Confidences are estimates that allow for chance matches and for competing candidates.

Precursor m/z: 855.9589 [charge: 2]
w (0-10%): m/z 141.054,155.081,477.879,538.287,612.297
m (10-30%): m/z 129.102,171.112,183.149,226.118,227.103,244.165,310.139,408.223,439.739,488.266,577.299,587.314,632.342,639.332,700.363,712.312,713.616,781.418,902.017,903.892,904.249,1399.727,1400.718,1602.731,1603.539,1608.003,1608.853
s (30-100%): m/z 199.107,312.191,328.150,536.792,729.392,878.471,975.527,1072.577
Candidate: TPIPETPPPPPSANAPK (confidence 99%)
Mass error: +2.6 ppm | Intensity explained: 68% | Cleavages seen: 9 of 16 | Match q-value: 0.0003 | Protein's organism: Phaffia rhodozyma | Observed mass: 1709.903 Da | Stretches of unproven order: T1-P2, P4-E5, S12-A15, P16-K17
Annotation: {"244.165": "y2+ +PK", "587.314": "y6+", "781.418": "y8+ +PP", "878.471": "y9+ +P", "439.739": "y9++", "975.527": "y10+ +P", "488.266": "y10++", "1072.577": "y11+ +P", "536.792": "y11++", "1399.727": "y14+ +PET", "700.363": "y14++", "199.107": "b2+ +TP", "312.191": "b3+ +I", "538.287": "b5+ +PE", "639.332": "b6+ +T", "129.102": "y1-H2O+", "171.112": "a2+", "227.103": "int PE", "310.139": "int PET-H2O", "328.150": "int PET"}

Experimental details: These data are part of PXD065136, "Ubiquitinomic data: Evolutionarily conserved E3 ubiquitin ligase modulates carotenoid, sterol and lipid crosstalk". Sample species: Phaffia rhodozyma. Peptides were produced with trypsin as the protease. Spectra were acquired by HCD fragmentation; the instrument was Q Exactive HF-X.